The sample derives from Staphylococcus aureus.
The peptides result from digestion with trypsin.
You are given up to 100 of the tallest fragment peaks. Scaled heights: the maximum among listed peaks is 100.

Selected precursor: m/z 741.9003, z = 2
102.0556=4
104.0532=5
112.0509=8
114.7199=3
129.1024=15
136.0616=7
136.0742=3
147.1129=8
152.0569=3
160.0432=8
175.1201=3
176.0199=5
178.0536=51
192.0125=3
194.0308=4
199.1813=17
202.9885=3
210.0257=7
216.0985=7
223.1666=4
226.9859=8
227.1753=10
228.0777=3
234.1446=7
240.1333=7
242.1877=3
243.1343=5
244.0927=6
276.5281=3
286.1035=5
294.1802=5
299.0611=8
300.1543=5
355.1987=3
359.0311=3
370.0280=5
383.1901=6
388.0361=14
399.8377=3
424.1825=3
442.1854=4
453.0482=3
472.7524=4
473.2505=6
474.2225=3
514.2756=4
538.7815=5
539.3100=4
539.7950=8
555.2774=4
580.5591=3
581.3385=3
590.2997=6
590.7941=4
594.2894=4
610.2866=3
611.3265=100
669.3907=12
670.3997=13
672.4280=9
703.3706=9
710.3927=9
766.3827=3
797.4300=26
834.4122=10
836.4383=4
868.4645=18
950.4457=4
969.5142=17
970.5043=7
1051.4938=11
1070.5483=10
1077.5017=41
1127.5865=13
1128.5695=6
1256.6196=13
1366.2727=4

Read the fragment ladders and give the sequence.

In neutral form, the 2+ precursor at m/z 741.9003 has a mass of 1481.786 Da.

y-ion ladder, read starting at the C-terminus, from H2O plus a proton (19.018):
y1 175.1201: +156.1023 = R
y? 514.2756: +339.1555 = residues not identified by this step
y? 611.3265: +97.0509 = P
y? 710.3927: +99.0662 = V
y? 797.4300: +87.0373 = S
y? 868.4645: +71.0345 = A
y? 1070.5483: +202.0838 = a mass that would fit A + M, or T + T
y? 1127.5865: +57.0382 = G
y? 1256.6196: +129.0331 = E
Last y ion to whole peptide (MH+): 226.17 = possibly L/I + L/I

b series read N-terminus first; origin at a proton (1.007):
b2 227.1753: +226.1680 = possibly L/I + L/I
b? 969.5142: +742.3389 = residues not identified by this step

Putting the steps together: <226.1680>EG<202.0838>ASVP<339.1555>R. This is not a full sequence.

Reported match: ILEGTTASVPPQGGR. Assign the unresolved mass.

226.1680 = IL (calculated 226.168)
202.0838 = TT (calculated 202.095)
339.1555 = PQGG (calculated 339.154)
The whole peptide comes to 1481.784 Da, against 1481.786 measured.

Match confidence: very strong
Peak identities:
611.3265	y6
797.4300	y8
868.4645	y9
199.1813	a2
969.5142	b10
1256.6196	y13
1127.5865	y12
227.1753	b2
1070.5483	y11
710.3927	y7
300.1543	internal-LEG
294.1802	internal-VPP
514.2756	y5
102.0556	imm. E
594.2894	y6-NH3
355.1987	internal-ASVP
175.1201	y1